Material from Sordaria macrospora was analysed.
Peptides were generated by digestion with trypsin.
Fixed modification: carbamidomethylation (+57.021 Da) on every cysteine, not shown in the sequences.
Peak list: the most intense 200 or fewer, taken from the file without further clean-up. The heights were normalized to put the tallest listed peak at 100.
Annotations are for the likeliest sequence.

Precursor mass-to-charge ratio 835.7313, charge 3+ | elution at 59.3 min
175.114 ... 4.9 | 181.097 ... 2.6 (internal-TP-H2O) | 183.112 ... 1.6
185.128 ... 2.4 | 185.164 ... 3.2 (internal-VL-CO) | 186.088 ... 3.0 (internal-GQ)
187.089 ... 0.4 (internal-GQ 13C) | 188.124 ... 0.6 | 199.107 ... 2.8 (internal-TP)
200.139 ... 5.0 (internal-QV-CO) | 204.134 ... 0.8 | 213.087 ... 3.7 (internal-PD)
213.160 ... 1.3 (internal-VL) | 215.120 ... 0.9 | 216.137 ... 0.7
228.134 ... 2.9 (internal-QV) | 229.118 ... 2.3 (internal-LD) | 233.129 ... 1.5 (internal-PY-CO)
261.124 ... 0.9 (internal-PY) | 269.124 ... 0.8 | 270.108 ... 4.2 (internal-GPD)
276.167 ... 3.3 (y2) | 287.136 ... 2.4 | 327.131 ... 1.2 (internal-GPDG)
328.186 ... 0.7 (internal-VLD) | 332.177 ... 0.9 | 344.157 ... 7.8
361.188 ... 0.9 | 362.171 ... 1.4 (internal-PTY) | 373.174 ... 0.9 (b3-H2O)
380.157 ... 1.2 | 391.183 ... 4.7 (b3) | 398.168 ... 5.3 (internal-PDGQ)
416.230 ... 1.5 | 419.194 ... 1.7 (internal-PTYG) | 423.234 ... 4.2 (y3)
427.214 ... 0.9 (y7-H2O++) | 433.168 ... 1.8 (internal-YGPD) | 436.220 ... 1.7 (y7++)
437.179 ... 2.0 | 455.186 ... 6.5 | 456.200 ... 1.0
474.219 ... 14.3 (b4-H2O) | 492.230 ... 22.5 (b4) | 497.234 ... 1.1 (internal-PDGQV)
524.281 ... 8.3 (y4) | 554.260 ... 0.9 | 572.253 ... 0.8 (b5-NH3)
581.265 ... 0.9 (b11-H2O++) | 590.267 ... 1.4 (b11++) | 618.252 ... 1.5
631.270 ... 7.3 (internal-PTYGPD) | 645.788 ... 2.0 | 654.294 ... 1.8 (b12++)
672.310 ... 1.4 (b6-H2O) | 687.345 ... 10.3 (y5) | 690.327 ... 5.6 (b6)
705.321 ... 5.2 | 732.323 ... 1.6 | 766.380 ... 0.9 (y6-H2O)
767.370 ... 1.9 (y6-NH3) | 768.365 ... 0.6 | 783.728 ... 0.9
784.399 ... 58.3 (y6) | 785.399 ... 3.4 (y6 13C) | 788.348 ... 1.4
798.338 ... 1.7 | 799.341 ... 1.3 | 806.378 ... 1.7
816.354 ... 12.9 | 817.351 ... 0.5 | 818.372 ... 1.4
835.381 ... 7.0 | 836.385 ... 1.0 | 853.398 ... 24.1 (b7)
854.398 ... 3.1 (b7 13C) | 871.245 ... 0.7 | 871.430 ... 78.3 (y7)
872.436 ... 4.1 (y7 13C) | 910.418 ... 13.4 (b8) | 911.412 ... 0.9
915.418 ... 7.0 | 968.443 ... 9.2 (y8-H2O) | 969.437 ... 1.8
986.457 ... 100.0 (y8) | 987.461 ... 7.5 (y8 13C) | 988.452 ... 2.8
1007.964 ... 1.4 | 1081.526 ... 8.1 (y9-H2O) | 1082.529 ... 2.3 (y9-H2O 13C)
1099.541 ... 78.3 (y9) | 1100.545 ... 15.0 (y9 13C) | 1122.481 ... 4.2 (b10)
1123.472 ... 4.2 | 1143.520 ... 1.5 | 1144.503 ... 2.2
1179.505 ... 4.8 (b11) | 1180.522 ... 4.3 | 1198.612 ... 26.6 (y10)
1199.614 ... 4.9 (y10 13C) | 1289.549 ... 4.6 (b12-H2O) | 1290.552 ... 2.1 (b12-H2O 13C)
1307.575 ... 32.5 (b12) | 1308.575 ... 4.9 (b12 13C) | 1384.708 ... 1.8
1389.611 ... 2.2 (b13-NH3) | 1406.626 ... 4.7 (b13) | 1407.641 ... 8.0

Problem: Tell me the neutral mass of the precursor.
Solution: The expression (m/z − 1.00728) × 3 evaluates to 2504.172 Da.

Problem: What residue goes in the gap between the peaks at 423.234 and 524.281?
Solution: Measured gap 101.047 versus residue mass 101.048: a match to threonine (T).

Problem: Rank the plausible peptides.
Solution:
  KMMTPTYGPDGQVLDSPYTFTR [0.99]

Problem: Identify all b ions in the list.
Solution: b3, b4, b6, b7, b8, b10, b11, b12 and b13.